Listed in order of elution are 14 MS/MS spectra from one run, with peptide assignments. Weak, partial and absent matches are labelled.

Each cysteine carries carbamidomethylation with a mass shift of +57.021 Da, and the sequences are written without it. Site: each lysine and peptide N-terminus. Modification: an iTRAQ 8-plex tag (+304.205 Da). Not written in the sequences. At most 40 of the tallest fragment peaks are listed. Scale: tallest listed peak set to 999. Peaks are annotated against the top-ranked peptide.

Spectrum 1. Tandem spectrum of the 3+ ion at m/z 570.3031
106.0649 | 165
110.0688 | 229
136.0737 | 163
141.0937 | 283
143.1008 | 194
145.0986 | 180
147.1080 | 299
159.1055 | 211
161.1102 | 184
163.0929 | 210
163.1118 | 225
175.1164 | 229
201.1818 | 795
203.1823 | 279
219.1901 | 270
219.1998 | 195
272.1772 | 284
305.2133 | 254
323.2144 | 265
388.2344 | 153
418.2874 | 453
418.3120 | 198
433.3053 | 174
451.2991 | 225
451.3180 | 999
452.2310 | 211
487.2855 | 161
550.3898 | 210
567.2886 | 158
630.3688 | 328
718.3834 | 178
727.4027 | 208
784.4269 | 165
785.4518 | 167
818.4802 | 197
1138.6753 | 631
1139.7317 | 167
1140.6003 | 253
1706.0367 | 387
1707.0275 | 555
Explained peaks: {"whole tag": 305.2133, "y1-H2O": 433.3053, "y1": 451.3180, "y2": 550.3898, "b2": 567.2886}
Possible identities:
1. MMM[+15.9949]TSGEAVK - 80%

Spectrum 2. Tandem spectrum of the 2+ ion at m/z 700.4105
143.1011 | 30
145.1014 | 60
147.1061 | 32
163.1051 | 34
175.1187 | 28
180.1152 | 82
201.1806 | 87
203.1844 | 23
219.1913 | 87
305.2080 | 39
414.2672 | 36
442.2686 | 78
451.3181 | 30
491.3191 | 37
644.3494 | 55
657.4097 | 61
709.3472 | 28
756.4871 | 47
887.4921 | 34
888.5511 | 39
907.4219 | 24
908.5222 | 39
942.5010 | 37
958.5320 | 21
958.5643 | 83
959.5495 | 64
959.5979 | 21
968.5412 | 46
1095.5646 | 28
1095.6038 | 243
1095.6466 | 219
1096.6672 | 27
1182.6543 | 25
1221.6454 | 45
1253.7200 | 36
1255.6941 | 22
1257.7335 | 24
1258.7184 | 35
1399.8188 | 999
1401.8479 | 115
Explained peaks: {"y1": 175.1187, "b1": 442.2686, "b3": 644.3494, "y7": 657.4097, "y8": 756.4871, "b7": 942.5010, "y10": 958.5643, "precursor": 1399.8188}
Possible identities:
1. HAMVAAGALVR - 90%
Chemical formula: C54[13C]7H106N19[15N]O15S
Precursor mass error: -0.6 ppm
Cleavages seen: 5 of 10
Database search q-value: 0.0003
Stretches of unproven order: A2-M3, A5-G7, A8-V10

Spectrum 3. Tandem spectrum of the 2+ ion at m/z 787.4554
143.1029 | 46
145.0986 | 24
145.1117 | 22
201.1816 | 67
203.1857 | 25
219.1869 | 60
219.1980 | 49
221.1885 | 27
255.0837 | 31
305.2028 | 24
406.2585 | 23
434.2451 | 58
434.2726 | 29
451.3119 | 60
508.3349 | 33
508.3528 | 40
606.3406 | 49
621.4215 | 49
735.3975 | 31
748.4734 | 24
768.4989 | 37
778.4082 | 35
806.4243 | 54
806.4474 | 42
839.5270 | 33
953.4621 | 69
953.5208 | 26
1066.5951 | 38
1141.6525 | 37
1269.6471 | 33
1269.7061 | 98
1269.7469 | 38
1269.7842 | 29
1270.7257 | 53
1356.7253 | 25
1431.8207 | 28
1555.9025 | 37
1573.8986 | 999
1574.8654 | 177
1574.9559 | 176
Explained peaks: {"a1": 406.2585, "y1": 451.3119, "y2": 508.3349, "b3": 606.3406, "y3": 621.4215, "y4": 768.4989, "b5": 806.4243, "y5": 839.5270, "precursor": 1573.8986}
Possible identities:
1. ETAEAFLGK - 90%
Chemical formula: C57[13C]14H116N16[15N]2O21
Precursor mass error: -0.7 ppm
Cleavages seen: 6 of 8
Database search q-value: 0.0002
Stretches of unproven order: E1-A3

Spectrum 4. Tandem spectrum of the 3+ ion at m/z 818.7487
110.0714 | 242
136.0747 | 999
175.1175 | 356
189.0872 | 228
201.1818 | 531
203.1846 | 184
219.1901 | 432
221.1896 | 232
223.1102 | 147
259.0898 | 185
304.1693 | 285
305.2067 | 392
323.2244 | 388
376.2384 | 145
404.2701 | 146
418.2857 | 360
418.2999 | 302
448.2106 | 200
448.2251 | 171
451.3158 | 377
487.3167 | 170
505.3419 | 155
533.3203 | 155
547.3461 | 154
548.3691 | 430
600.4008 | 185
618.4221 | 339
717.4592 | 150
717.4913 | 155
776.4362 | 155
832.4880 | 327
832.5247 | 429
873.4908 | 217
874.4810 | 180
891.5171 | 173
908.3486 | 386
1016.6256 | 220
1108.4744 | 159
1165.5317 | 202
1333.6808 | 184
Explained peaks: {"y1": 175.1175, "b1": 418.2999, "y4": 448.2106, "b2-H2O": 487.3167, "b3-H2O": 600.4008, "b3": 618.4221, "b4": 717.4913, "b5": 832.5247, "y8": 908.3486, "b7": 1016.6256, "y10": 1108.4744}
Possible identities:
1. LSLVDLAGSEGSITEDDSGER - 90%
Chemical formula: C94[13C]7H168N27[15N]O42
Precursor mass error: +6.8 ppm
Cleavages seen: 9 of 20
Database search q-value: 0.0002
Stretches of unproven order: S2-L3, L6-A7, G8-G11, S12-I13, T14-D17, S18-E20

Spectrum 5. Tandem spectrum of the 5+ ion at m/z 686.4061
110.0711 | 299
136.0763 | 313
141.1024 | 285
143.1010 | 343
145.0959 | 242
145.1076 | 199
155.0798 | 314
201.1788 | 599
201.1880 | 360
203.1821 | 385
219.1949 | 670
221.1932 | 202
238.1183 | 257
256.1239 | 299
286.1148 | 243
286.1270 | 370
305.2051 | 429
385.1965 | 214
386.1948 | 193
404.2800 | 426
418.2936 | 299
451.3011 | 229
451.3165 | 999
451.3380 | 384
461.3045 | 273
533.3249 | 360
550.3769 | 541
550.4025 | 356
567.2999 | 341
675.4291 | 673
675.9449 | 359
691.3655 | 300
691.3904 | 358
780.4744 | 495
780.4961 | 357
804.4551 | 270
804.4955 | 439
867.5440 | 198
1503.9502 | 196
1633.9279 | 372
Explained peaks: {"b1": 404.2800, "y1": 451.3165, "b2": 533.3249, "y2": 550.3769, "b7++": 675.4291, "b4": 691.3904, "y4": 780.4744, "b9": 1503.9502}
Possible identities:
1. VETGILKPGMVVTFAPTGLQTEVK - 90%
Chemical formula: C135[13C]21H263N36[15N]3O43S
Precursor mass error: +0.4 ppm
Cleavages seen: 8 of 23
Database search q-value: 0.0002
Stretches of unproven order: T3-G4, I5-K7, P8-G9, M10-Q20, T21-E22

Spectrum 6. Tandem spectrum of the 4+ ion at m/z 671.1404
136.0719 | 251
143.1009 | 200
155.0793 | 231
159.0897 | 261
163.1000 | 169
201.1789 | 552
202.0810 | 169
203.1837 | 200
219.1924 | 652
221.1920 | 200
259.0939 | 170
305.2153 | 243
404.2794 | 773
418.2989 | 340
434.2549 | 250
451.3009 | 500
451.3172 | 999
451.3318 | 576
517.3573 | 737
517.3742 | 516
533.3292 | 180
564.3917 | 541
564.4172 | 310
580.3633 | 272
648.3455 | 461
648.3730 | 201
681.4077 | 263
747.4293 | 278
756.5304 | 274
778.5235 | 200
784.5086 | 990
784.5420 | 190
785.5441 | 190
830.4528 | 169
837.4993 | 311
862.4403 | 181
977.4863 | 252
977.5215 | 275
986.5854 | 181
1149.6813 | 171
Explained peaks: {"internal GGS": 202.0810, "b1": 404.2794, "y1": 451.3172, "b2": 517.3573, "y2": 564.3917, "y4": 778.5235, "b5": 784.5086}
Possible identities:
1. VLPGLIGGSADLASSNM[+15.9949]TLLK - 45%
2. VLPGLLGGSADLASSNM[+15.9949]TLLK - 45%
These differ only by I and L, which have the same mass.

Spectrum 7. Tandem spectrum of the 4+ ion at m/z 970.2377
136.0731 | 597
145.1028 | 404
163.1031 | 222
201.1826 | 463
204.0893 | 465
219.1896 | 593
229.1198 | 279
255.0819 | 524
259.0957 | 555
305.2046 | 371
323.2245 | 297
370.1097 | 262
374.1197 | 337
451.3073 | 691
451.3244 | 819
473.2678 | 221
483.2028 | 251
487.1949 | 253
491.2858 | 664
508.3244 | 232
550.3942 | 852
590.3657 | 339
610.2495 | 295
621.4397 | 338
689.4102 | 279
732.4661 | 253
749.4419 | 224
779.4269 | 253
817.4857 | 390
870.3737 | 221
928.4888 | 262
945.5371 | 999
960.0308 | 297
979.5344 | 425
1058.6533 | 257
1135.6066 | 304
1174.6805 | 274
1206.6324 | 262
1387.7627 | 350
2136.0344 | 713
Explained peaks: {"internal EED": 374.1197, "y1": 451.3244, "b1": 491.2858, "y2": 550.3942, "b2": 590.3657, "y4-NH3": 732.4661, "b4": 817.4857, "b6": 945.5371, "y6": 979.5344, "y8": 1135.6066, "b10": 1387.7627}
Possible identities:
1. WVVQGAIDVDIGANPSAEGGEEDEGVDDQAVK - 90%
Chemical formula: C152[13C]14H261N43[15N]2O61
Precursor mass error: +2.6 ppm
Cleavages seen: 9 of 31
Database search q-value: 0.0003
Stretches of unproven order: V3-Q4, G5-A6, I7-D10, I11-E24, G25-V26, D27-A30

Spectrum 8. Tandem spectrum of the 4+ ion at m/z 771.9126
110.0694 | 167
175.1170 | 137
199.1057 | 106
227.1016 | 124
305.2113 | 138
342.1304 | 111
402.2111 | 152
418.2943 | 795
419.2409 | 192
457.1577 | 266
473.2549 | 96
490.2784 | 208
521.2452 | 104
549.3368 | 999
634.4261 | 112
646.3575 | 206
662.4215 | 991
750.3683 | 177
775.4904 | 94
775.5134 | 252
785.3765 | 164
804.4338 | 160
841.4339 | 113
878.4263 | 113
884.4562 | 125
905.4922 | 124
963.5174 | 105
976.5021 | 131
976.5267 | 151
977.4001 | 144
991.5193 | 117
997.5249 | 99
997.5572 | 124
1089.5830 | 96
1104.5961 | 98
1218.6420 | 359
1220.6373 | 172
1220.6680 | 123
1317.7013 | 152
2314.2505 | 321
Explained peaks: {"immonium H": 110.0694, "y1": 175.1170, "internal PE-CO": 199.1057, "internal PE": 227.1016, "whole tag": 305.2113, "internal PED": 342.1304, "y3-NH3": 402.2111, "b1": 418.2943, "y3": 419.2409, "internal PEDD": 457.1577, "y4-NH3": 473.2549, "y4": 490.2784, "internal PNATH": 521.2452, "b2": 549.3368, "a3": 634.4261, "y6": 646.3575, "b3": 662.4215, "b4": 775.5134, "y8": 804.4338, "y9": 905.4922, "y19-NH3++": 976.5021, "y10": 976.5267, "y12": 1220.6373}
Possible identities:
1. IMLLPEDDPNATHIMIATGTGVAPFR - 90%
Chemical formula: C130[13C]7H222N35[15N]O40S2
Precursor mass error: +4.0 ppm
Cleavages seen: 12 of 25
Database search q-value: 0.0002
Stretches of unproven order: P5-I14, M15-I16, G19-T20, G21-V22, P24-F25

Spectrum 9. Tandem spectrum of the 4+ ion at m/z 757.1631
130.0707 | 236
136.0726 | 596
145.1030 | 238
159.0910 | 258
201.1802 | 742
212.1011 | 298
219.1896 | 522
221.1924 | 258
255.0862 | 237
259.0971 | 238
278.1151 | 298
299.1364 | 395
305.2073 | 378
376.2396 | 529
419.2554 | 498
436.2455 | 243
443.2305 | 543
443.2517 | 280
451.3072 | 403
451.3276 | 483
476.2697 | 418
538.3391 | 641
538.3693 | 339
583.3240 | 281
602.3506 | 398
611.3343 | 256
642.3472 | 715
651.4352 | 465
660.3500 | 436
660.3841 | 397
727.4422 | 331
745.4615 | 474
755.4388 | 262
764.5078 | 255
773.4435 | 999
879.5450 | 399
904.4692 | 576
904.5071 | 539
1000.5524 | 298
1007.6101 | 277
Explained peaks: {"internal PGG": 212.1011, "internal PGGS": 299.1364, "b1": 419.2554, "b2": 476.2697, "b4-H2O": 642.3472, "y3": 651.4352, "b4": 660.3500, "b5-H2O": 755.4388, "y4": 764.5078, "b5": 773.4435, "y5": 879.5450, "b6": 904.4692, "y6": 1007.6101}
Possible identities:
1. NGPSLMPGGSLQAYNNIQDILSK - 90%
Chemical formula: C118[13C]14H217N35[15N]2O41S
Precursor mass error: +2.3 ppm
Cleavages seen: 9 of 22
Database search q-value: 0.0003
Stretches of unproven order: P3-S4, P7-I17, L21-K23

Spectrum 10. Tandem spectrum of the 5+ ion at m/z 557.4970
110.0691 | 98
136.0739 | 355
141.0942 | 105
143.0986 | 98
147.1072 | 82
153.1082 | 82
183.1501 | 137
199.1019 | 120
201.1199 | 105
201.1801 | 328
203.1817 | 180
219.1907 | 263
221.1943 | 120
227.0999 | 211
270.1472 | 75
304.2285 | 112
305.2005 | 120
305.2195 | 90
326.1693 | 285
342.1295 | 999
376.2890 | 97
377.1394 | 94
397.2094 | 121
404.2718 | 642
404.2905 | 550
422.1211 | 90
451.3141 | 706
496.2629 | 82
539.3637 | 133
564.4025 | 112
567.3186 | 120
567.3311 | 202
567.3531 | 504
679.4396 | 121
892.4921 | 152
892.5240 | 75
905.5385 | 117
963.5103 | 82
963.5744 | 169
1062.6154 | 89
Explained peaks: {"whole tag": 305.2195, "a1": 376.2890, "b1": 404.2905, "a2": 539.3637, "y2": 564.4025, "b2": 567.3531, "y3": 679.4396, "b5": 892.5240, "y5": 905.5385, "b6": 963.5744, "b7": 1062.6154}
Possible identities:
1. VYPLDAVFDNPEDVPEDIK - 90%
Chemical formula: C113[13C]14H195N27[15N]2O40
Precursor mass error: -1.4 ppm
Cleavages seen: 8 of 18
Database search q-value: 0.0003
Stretches of unproven order: P3-D5, F8-V14, P15-E16, I18-K19

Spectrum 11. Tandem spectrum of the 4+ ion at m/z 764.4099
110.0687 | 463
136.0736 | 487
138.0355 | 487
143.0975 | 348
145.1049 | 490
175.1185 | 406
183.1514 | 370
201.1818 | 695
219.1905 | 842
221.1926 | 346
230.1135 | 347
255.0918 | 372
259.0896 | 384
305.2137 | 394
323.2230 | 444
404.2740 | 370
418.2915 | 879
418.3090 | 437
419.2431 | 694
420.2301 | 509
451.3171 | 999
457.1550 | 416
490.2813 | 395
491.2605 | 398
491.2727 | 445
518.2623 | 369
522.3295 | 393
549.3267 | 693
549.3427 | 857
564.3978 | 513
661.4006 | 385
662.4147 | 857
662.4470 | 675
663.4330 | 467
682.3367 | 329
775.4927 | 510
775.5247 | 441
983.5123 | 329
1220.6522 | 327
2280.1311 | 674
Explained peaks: {"immonium H": 110.0687, "y1": 175.1185, "internal ATG": 230.1135, "whole tag": 305.2137, "b1": 418.2915, "y3": 419.2431, "y4": 490.2813, "b2": 549.3427, "b3": 662.4147, "b4": 775.4927, "b15++": 983.5123, "y12": 1220.6522, "y22": 2280.1311}
Possible identities:
1. IMLLPEDDPNAAHIMIATGTGVAPFR - 90%
Chemical formula: C129[13C]7H220N35[15N]O39S2
Precursor mass error: +3.9 ppm
Cleavages seen: 9 of 25
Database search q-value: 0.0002
Stretches of unproven order: P5-I14, I16-V22, P24-F25

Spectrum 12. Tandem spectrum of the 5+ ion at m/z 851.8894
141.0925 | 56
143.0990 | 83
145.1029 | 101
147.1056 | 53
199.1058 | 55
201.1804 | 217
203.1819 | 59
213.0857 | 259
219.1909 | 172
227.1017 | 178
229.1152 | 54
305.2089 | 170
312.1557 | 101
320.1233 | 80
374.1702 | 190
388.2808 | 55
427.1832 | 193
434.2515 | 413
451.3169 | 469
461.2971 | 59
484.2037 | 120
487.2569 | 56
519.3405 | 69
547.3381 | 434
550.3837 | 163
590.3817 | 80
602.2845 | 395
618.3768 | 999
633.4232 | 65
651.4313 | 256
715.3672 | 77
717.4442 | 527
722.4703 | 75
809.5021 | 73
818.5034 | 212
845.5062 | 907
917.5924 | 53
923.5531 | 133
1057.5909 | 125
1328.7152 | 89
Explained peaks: {"internal PE-CO": 199.1058, "internal PD": 213.0857, "internal PE": 227.1017, "internal PDV": 312.1557, "internal DGF": 320.1233, "internal PEF": 374.1702, "internal PDVD": 427.1832, "b1": 434.2515, "y1": 451.3169, "internal PDVDG": 484.2037, "internal PEFI": 487.2569, "a2": 519.3405, "b2": 547.3381, "y2": 550.3837, "a3": 590.3817, "internal PEFID": 602.2845, "b3": 618.3768, "y3-H2O": 633.4232, "y3": 651.4313, "internal PEFIDI": 715.3672, "b4": 717.4442, "y4": 722.4703, "y5": 809.5021, "b5": 845.5062, "y6": 923.5531, "b7": 1057.5909, "b10": 1328.7152}
Possible identities:
1. ELAVQPDVDGFLVGGASLKPEFIDIINSATVK - 90%
Chemical formula: C173[13C]21H316N45[15N]3O57
Precursor mass error: +4.4 ppm
Cleavages seen: 13 of 31
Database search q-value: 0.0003
Stretches of unproven order: P6-D7, V8-G10, F11-I26

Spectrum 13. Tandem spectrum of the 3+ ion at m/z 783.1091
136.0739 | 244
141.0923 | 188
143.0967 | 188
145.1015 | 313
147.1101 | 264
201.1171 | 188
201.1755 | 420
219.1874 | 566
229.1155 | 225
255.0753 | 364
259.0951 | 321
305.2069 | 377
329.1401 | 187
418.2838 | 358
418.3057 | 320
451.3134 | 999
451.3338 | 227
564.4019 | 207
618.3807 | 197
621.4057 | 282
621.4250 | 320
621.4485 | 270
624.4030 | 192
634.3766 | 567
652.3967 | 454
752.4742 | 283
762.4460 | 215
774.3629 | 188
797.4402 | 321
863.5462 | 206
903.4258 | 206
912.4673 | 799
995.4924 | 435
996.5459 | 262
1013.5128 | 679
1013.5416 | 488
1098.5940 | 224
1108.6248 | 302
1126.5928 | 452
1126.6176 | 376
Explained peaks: {"immonium Y": 136.0739, "y1": 451.3134, "y2": 564.4019, "y3": 621.4250, "b3": 634.3766, "y4": 752.4742, "b4": 797.4402, "b5": 912.4673, "b6-H2O": 995.4924, "b6": 1013.5128, "a7": 1098.5940, "y7": 1108.6248, "b7": 1126.5928}
Possible identities:
1. LTDYDTLLENIMGLK - 99%
Chemical formula: C91[13C]14H175N23[15N]2O32S
Precursor mass error: +3.8 ppm
Cleavages seen: 10 of 14
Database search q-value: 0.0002
Stretches of unproven order: L1-D3, E9-I11

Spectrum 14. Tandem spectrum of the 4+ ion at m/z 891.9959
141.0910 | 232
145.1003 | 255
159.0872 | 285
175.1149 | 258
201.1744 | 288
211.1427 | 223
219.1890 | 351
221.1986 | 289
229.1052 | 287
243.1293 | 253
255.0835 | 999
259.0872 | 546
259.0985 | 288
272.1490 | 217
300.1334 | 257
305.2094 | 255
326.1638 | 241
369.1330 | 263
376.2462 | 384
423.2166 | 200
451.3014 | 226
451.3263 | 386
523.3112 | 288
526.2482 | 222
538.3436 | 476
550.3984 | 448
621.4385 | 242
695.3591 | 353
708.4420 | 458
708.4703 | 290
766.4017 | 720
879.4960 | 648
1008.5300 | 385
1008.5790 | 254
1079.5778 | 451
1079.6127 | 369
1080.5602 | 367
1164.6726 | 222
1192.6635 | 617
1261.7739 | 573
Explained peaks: {"b1": 376.2462, "y1": 451.3263, "b2": 523.3112, "b4": 695.3591, "y4": 708.4420, "b5": 766.4017, "b6": 879.4960, "b7": 1008.5300, "b8": 1079.5778, "b9": 1192.6635, "y9": 1261.7739}
Possible identities:
1. AFGDALEAIPMALAENSGLQPIETLSAVK - 90%
Chemical formula: C145[13C]14H262N38[15N]2O49S
Precursor mass error: +4.9 ppm
Cleavages seen: 11 of 28
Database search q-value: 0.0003
Stretches of unproven order: G3-D4, P10-Q20, P21-L25, S26-V28

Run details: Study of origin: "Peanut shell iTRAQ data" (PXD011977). Organism of origin: Arachis hypogaea. The sample: run type: fraction series; material: shell; extract: high-pH reversed-phase peptide fraction; itraq channels: mixed treatment conditions. The proteins were cleaved with trypsin. Tandem mass spectra were obtained on TripleTOF 5600.